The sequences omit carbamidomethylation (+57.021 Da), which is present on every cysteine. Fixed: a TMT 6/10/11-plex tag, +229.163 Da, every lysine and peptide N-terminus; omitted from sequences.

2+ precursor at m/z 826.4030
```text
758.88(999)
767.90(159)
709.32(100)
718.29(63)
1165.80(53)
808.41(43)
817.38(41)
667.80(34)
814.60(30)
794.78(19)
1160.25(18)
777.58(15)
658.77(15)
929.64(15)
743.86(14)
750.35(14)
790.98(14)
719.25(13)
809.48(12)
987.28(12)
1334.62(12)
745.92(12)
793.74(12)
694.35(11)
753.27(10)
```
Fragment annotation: no ion series assigned
Ranking:
* AAAFEDQENETVV	60%
Measured neutral mass: 1650.791 Da

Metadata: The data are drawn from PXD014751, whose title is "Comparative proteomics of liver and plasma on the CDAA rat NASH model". Species: Rattus norvegicus. Recorded for this sample: strain: Han Wistar (RjHan:WI); time: 12 weeks on diet; diet: CDAA and CSAA animals mixed in one TMT plex. Digestion was done with trypsin. The instrument was Orbitrap Fusion Lumos, and the fragmentation method was CID. Fragment m/z values are accurate only to about 0.5.